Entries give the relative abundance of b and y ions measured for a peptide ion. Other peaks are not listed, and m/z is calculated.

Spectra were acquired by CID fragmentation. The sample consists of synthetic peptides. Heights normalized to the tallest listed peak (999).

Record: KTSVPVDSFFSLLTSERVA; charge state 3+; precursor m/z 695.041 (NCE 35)
208.6288 1 b4^2
230.1499 3 b2
237.6372 1 y4^2
331.6770 3 y6^2
345.2245 33 y3
388.2191 6 y7^2
416.2504 49 b4
474.2671 132 y4
481.2531 15 b9^2
488.2771 2 y9^2
513.3031 3 b5
554.7873 9 b10^2
561.2991 138 y5
598.3033 8 b11^2
612.3715 10 b6
635.3455 14 y11^2
654.8453 113 b12^2
662.3468 210 y6
678.8615 16 y12^2
711.3874 103 b13^2
727.3985 8 b7
736.3750 3 y13^2
761.9112 177 b14^2
775.4308 70 y7
785.9092 5 y14^2
805.4272 85 b15^2
814.4305 11 b8
834.4356 22 y15^2
869.9485 78 b16^2
883.9698 11 y16^2
888.5149 4 y8
927.4858 1 y17^2
947.9991 999 b17^2
961.4989 20 b9
975.5469 7 y9
978.0096 10 y18^2
997.5333 211 b18^2
1108.5674 16 b10
1122.6154 2 y10
1195.5994 12 b11
1269.6837 1 y11
1308.6835 7 b12
1421.7675 2 b13

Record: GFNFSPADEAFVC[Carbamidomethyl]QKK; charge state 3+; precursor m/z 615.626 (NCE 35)
205.0972 44 b2
275.2078 2 y2
282.1521 2 y4^2
319.1401 37 b3
403.2664 2 y3
405.2206 5 y6^2
440.7391 6 y7^2
466.2085 65 b4
505.2604 7 y8^2
553.2405 26 b5
562.7739 5 y9^2
563.2970 8 y4
598.2924 31 y10^2
646.8188 217 y11^2
650.2933 2 b6
662.3654 3 y5
690.3348 535 y12^2
721.3304 3 b7
763.8690 444 y13^2
809.4338 5 y6
820.8905 999 y14^2
836.3574 3 b8
849.8827 4 b15^2
880.4709 1 y7
965.4000 1 b9
1009.5135 2 y8
1036.4370 1 b10
1124.5405 1 y9
1183.5055 1 b11

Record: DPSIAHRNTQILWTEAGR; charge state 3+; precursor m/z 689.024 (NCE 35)
213.0870 21 b2
216.6137 5 y4^2
232.1404 36 y2
267.1375 64 y5^2
300.1190 100 b3
303.1775 136 y3
311.1532 161 b6^2
360.1772 88 y6^2
389.2037 80 b7^2
413.2031 115 b4
416.7192 28 y7^2
432.2201 184 y4
446.2252 86 b8^2
473.2613 212 y8^2
484.2402 127 b5
533.2678 718 y5
537.2905 185 y9^2
560.7783 735 b10^2
617.3204 791 b11^2
621.2991 218 b6
644.8359 999 y11^2
673.8624 583 b12^2
719.3471 971 y6
766.9020 381 b13^2
791.4158 829 y13^2
817.4259 303 b14^2
826.9344 747 y14^2
832.4312 735 y7
883.4764 301 y15^2
891.4431 141 b8
917.4658 190 b16^2
926.9925 365 y16^2
945.5153 367 y8
975.5189 58 y17^2
992.4908 43 b9
1073.5739 45 y9
1120.5494 15 b10
1174.6215 56 y10
1233.6334 63 b11
1346.7175 28 b12
1532.7969 15 b13
1581.8245 9 y13

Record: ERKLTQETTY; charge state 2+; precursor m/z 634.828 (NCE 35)
182.0812 65 y1
283.1288 511 y2
286.1510 139 b2
314.6925 14 b5^2
378.7218 5 b6^2
384.1765 155 y3
414.2459 135 b3
443.2431 209 b7^2
492.2558 43 y8^2
493.7669 390 b8^2
513.2191 417 y4
527.3300 468 b4
544.2908 970 b9^2
570.3064 999 y9^2
628.3777 107 b5
641.2777 9 y5
742.3254 103 y6
756.4363 518 b6
855.4094 52 y7
885.4789 842 b7
983.5044 225 y8
986.5266 345 b8
1087.5742 23 b9

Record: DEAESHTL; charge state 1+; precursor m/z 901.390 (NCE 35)
316.1139 10 b3
370.2085 110 y3
445.1565 8 b4
457.2405 118 y4
532.1885 26 b5
586.2831 56 y5
657.3203 224 y6
669.2474 476 b6
770.2952 999 b7
786.3629 178 y7

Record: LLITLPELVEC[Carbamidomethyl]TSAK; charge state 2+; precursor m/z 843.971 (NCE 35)
305.1819 6 y3
340.2595 18 b3
406.2296 7 y4
441.3072 100 b4
454.2313 2 y8^2
554.3912 161 b5
566.2603 22 y5
567.2790 28 y10^2
623.8210 9 y11^2
651.4440 3 b6
674.3448 9 y12^2
695.3029 58 y6
730.8869 76 y13^2
780.4866 9 b7
787.4289 13 y14^2
794.3713 52 y7
893.5706 11 b8
907.4553 16 y8
992.6390 18 b9
1036.4979 10 y9
1121.6816 11 b10
1133.5507 999 y10
1246.6348 67 y11
1281.7123 6 b11
1347.6825 93 y12
1382.7600 5 b12
1460.7665 17 y13
1469.7920 6 b13
1540.8291 4 b14

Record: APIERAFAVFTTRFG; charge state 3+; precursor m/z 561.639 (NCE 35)
169.0972 13 b2
190.1080 2 y3^2
223.1077 53 y2
282.1812 33 b3
284.1661 11 b5^2
291.1557 27 y5^2
319.6847 11 b6^2
364.6899 257 y6^2
379.2088 190 y3
393.2189 170 b7^2
411.2238 23 b4
414.2242 144 y7^2
428.7374 310 b8^2
449.7427 13 y8^2
478.2716 612 b9^2
480.2565 440 y4
551.8058 340 b10^2
558.7955 1 y10^2
567.3250 72 b5
581.3042 884 y5
602.3297 121 b11^2
636.8460 45 y11^2
638.3621 68 b6
652.8535 24 b12^2
701.3673 152 y12^2
728.3726 999 y6
730.9041 479 b13^2
757.9094 509 y13^2
785.4304 122 b7
804.4383 36 b14^2
806.4357 65 y14^2
827.4410 137 y7
856.4676 338 b8
898.4781 58 y8
955.5359 339 b9
1045.5465 2 y9
1102.6044 17 b10
1116.5836 2 y10
1304.6997 1 b12

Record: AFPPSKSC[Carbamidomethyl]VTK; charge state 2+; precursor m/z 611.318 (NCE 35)
219.1128 8 b2
248.1605 2 y2
316.1656 4 b3
347.2289 2 y3
358.1923 1 b7^2
361.6969 1 y6^2
405.2129 3 y7^2
413.2183 2 b4
438.2076 2 b8^2
453.7393 13 y8^2
502.2657 999 y9^2
507.2596 4 y4
575.7999 16 y10^2
594.2916 30 y5
628.3453 3 b6
715.3774 2 b7
722.3865 3 y6
809.4186 5 y7
875.4080 5 b8
906.4713 42 y8
974.4764 6 b9
1003.5241 50 y9
1075.5240 8 b10

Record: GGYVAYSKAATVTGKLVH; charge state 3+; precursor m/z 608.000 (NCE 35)
184.6183 1 y3^2
248.6657 2 y4^2
255.1452 26 y2
277.1765 19 y5^2
278.1135 225 b3
327.7003 105 y6^2
368.2292 47 y3
377.1819 179 b4
377.2345 179 y7^2
413.7083 7 b8^2
427.7584 66 y8^2
448.2191 134 b5
449.2269 38 b9^2
463.2769 34 y9^2
484.7455 19 b10^2
496.3242 41 y4
535.2693 70 b11^2
553.3456 327 y5
562.8430 63 y11^2
584.8035 30 b12^2
611.2824 28 b6
635.3273 60 b13^2
654.3933 486 y6
663.8381 11 b14^2
687.8906 533 y13^2
698.3144 32 b7
723.4092 999 y14^2
753.4617 136 y7
772.9434 315 y15^2
784.4276 98 b16^2
826.4094 53 b8
833.9618 412 b17^2
854.4750 138 y16^2
854.5094 138 y8
897.4465 47 b9
925.5466 57 y9
968.4836 83 b10
996.5837 49 y10
1069.5312 100 b11
1124.6786 3 y11
1168.5997 56 b12
1211.7107 2 y12
1269.6473 15 b13
1326.6688 5 b14
1374.7739 1 y13
1454.7638 1 b15

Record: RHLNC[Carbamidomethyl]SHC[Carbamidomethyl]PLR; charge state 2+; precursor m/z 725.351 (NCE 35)
294.1673 97 b2
385.1923 300 y6^2
385.2558 300 y3
521.2943 181 b4
545.2864 268 y4
638.2953 372 b10^2
647.3006 999 y10^2
681.3250 240 b5
682.3453 428 y5
768.3570 62 b6
769.3774 195 y6
905.4159 725 b7
929.4080 186 y7
1043.4509 852 y8
1156.5350 617 y9
1275.5834 639 b10
1293.5939 286 y10

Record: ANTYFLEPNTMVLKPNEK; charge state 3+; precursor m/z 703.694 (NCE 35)
244.1292 6 y4^2
276.1554 7 y2
287.1350 38 b3
308.1767 1 y5^2
390.1983 5 y3
414.2529 13 y7^2
450.1983 22 b4
479.7731 8 y8^2
487.2511 30 y4
530.2970 7 y9^2
587.3184 21 y10^2
597.2667 49 b5
615.3461 24 y5
635.8448 999 y11^2
700.3661 3 y12^2
710.3508 6 b6
728.4301 14 y6
756.9081 492 y13^2
811.9160 6 b14^2
827.4985 17 y7
830.4424 805 y14^2
839.3934 22 b7
860.4424 12 b15^2
911.9741 410 y15^2
917.4638 12 b16^2
936.4462 4 b8
958.5390 7 y8
962.4979 229 y16^2
981.9851 5 b17^2
1019.5193 5 y17^2
1050.4891 3 b9
1059.5867 11 y9
1151.5367 1 b10
1173.6296 1 y10
1270.6824 3 y11
1282.5773 1 b11
1512.8091 1 y13

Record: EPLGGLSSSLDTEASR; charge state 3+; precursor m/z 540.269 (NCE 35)
167.0977 14 y3^2
175.1190 142 y1
227.1026 64 b2
262.1510 111 y2
282.1428 99 y5^2
333.1881 382 y3
339.6563 60 y6^2
340.1867 88 b3
396.1983 131 y7^2
397.2082 144 b4
439.7143 218 y8^2
454.2296 166 b5
462.2307 999 y4
526.7463 604 y10^2
563.2784 290 y5
567.3137 153 b6
583.2884 281 y11^2
611.7991 564 y12^2
640.3099 421 y13^2
654.3457 179 b7
678.3053 677 y6
696.8519 188 y14^2
741.3777 172 b8
745.3783 48 y15^2
791.3893 37 y7
828.4098 405 b9
878.4214 64 y8
941.4938 137 b10
965.4534 32 y9
1052.4855 3 y10
1056.5208 78 b11
1157.5685 21 b12

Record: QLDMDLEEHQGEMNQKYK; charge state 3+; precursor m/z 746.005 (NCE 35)
242.1499 34 b2
310.1761 88 y2
357.1768 18 b3
406.2102 34 y6^2
438.2711 32 y3
488.2173 18 b4
499.2422 75 y8^2
556.2399 31 b9^2
563.2715 118 y9^2
566.3297 30 y4
603.2443 24 b5
620.2692 13 b10^2
631.8010 438 y10^2
648.7799 18 b11^2
680.3726 71 y5
696.3223 507 y11^2
713.3012 94 b12^2
760.8436 312 y12^2
778.8214 1 b13^2
811.4131 126 y6
817.3856 999 y13^2
835.8429 9 b14^2
845.3710 14 b7
874.8990 934 y14^2
940.4557 366 y7
963.9197 23 b16^2
974.4135 5 b8
997.9327 742 y16^2
1054.4749 23 y17^2
1111.4724 17 b9
1125.5358 51 y9
1239.5310 2 b10
1262.5946 9 y10
1296.5525 5 b11
1391.6372 3 y11
1425.5951 1 b12
1798.7371 1 b15